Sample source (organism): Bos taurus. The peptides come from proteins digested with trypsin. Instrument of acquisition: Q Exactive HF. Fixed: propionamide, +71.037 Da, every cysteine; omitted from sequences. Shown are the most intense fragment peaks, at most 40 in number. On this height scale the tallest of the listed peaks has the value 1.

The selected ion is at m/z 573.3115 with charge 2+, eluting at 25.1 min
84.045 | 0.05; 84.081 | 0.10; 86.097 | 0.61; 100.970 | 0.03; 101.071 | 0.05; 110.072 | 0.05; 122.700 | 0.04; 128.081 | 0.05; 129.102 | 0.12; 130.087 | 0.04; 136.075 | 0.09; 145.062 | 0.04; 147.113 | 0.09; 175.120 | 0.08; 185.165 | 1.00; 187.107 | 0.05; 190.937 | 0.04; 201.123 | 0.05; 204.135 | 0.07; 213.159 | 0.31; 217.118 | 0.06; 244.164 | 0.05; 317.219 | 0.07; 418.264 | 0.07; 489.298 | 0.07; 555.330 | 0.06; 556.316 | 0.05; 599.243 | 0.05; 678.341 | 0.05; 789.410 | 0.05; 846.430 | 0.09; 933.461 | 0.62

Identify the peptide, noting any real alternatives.
LVSGGNEATLGK
Confidence: confident, 99%

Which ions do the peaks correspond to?
84.045 (immonium E-H2O), 84.081 (immonium K-NH3), 86.097 (immonium L/I), 129.102 (y1-H2O), 130.087 (y1-NH3), 145.062 (internal SG), 147.113 (y1), 185.165 (a2), 187.107 (y2-NH3), 204.135 (y2), 213.159 (b2), 317.219 (y3), 418.264 (y4), 489.298 (y5), 789.410 (y8), 846.430 (y9), 933.461 (y10)

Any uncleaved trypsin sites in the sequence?
No site was missed.

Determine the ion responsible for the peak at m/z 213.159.
m/z 213.159 is identified as b2, representing the first 2 residues (LV), charge 1+.

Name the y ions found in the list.
y1, y2, y3, y4, y5, y8, y9 and y10.